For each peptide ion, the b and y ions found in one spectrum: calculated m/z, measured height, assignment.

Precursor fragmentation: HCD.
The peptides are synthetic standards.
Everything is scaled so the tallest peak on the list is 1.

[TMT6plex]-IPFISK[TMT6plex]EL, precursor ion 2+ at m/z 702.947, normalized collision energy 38
• 343.254 — 1.00 <b1>
• 440.307 — 0.02 <b2>
• 531.823 — 0.04 <y7++>
• 572.878 — 0.02 <b6++>
• 587.375 — 0.05 <b3>
• 618.402 — 0.07 <y3>
• 637.400 — 0.05 <b7++>
• 700.460 — 0.04 <b4>
• 705.434 — 0.22 <y4>
• 787.492 — 0.01 <b5>
• 818.518 — 0.10 <y5>
• 965.587 — 0.05 <y6>
• 1062.640 — 0.77 <y7>

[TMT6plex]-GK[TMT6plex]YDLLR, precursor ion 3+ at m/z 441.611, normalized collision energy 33
• 175.119 — 0.42 <y1>
• 288.203 — 0.02 <y2>
• 322.728 — 0.04 <b2++>
• 401.287 — 0.32 <y3>
• 404.260 — 0.03 <b3++>
• 461.774 — 1.00 <b4++>
• 516.314 — 0.02 <y4>
• 518.316 — 0.30 <b5++>
• 518.821 — 0.41 <y6++>
• 574.858 — 0.19 <b6++>
• 679.377 — 0.02 <y5>

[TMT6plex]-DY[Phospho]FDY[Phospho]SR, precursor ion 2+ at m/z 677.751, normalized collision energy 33
• 175.119 — 0.45 <y1>
• 262.151 — 0.20 <y2>
• 345.197 — 0.35 <b1>
• 505.181 — 0.88 <y3>
• 588.227 — 0.16 <b2>
• 735.295 — 0.14 <b3>
• 767.276 — 0.11 <y5>
• 850.322 — 1.00 <b4>
• 1010.306 — 0.20 <y6>
• 1093.352 — 0.19 <b5>
• 1180.384 — 0.14 <b6>

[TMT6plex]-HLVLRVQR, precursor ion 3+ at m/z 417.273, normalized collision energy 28
• 175.119 — 1.00 <y1>
• 184.118 — 0.12 <b1++>
• 240.660 — 0.16 <b2++>
• 279.677 — 0.04 <y4++>
• 290.194 — 0.16 <b3++>
• 303.178 — 0.10 <y2>
• 336.219 — 0.05 <y5++>
• 346.736 — 0.03 <b4++>
• 367.229 — 0.91 <b1>
• 385.753 — 0.04 <y6++>
• 402.246 — 0.37 <y3>
• 424.787 — 0.19 <b5++>
• 442.295 — 0.23 <y7++>
• 474.321 — 0.09 <b6++>
• 480.313 — 0.83 <b2>
• 538.351 — 0.43 <b7++>
• 558.347 — 0.03 <y4>
• 579.382 — 0.32 <b3>
• 671.431 — 0.03 <y5>
• 692.466 — 0.07 <b4>
• 770.500 — 0.03 <y6>
• 883.584 — 0.04 <y7>

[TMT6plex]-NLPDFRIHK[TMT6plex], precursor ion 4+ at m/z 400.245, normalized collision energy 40
• 257.171 — 0.10 <y2++>
• 310.534 — 0.02 <y5+++>
• 313.713 — 0.02 <y3++>
• 344.213 — 1.00 <b1>
• 376.276 — 0.30 <y1>
• 391.764 — 0.03 <y4++>
• 457.297 — 0.19 <b2>
• 465.298 — 0.29 <y5++>
• 486.777 — 0.02 <b6++>
• 513.335 — 0.17 <y2>
• 522.811 — 0.09 <y6++>
• 571.338 — 0.04 <y7++>
• 626.419 — 0.06 <y3>
• 669.377 — 0.05 <b4>

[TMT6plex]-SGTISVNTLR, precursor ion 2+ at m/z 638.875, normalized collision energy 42
• 175.119 — 1.00 <y1>
• 288.203 — 0.11 <y2>
• 317.202 — 0.11 <b1>
• 374.224 — 0.10 <b2>
• 389.251 — 0.11 <y3>
• 475.271 — 0.40 <b3>
• 503.294 — 0.03 <y4>
• 588.355 — 0.34 <b4>
• 602.362 — 0.04 <y5>
• 675.387 — 0.55 <b5>
• 689.394 — 0.09 <y6>
• 774.456 — 0.16 <b6>
• 802.478 — 0.05 <y7>
• 888.499 — 0.20 <b7>
• 903.526 — 0.02 <y8>
• 960.547 — 0.09 <y9>
• 989.547 — 0.04 <b8>

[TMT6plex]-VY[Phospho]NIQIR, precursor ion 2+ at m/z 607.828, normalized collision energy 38
• 175.119 — 1.00 <y1>
• 288.203 — 0.29 <y2>
• 329.239 — 0.28 <b1>
• 416.262 — 0.17 <y3>
• 529.346 — 0.10 <y4>
• 572.268 — 0.09 <b2>
• 643.389 — 0.08 <y5>
• 686.311 — 0.72 <b3>
• 799.395 — 0.46 <b4>
• 886.418 — 0.21 <y6>
• 927.454 — 0.61 <b5>
• 1040.538 — 0.29 <b6>

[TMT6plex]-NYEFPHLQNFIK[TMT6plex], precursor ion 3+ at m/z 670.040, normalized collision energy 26
• 344.213 — 0.02 <b1>
• 376.276 — 0.27 <y1>
• 439.768 — 0.02 <y5++>
• 489.360 — 0.34 <y2>
• 496.311 — 0.04 <y6++>
• 507.276 — 0.02 <b2>
• 509.253 — 1.00 <b6++>
• 564.840 — 0.05 <y7++>
• 565.795 — 0.49 <b7++>
• 613.366 — 0.20 <y8++>
• 629.825 — 0.55 <b8++>
• 636.319 — 0.19 <b3>
• 636.428 — 0.24 <y3>
• 686.846 — 0.31 <b9++>
• 750.471 — 0.47 <y4>
• 760.380 — 0.33 <b10++>
• 783.387 — 0.44 <b4>
• 816.922 — 0.13 <b11++>
• 832.954 — 0.02 <y11++>
• 878.530 — 0.49 <y5>
• 880.440 — 0.02 <b5>
• 991.614 — 0.21 <y6>
• 1017.499 — 0.16 <b6>
• 1128.673 — 0.04 <y7>
• 1130.583 — 0.03 <b7>
• 1225.725 — 0.01 <y8>

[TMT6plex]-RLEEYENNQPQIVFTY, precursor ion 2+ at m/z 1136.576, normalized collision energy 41
• 182.081 — 0.18 <y1>
• 283.129 — 0.26 <y2>
• 386.271 — 0.22 <b1>
• 499.355 — 0.05 <b2>
• 628.398 — 0.24 <b3>
• 639.320 — 1.00 <b8++>
• 703.349 — 1.00 <b9++>
• 751.875 — 0.20 <b10++>
• 757.441 — 0.33 <b4>
• 815.905 — 0.17 <b11++>
• 920.504 — 0.11 <b5>
• 1049.547 — 0.22 <b6>
• 1163.589 — 0.19 <b7>
• 1277.632 — 0.31 <b8>
• 1405.691 — 0.14 <b9>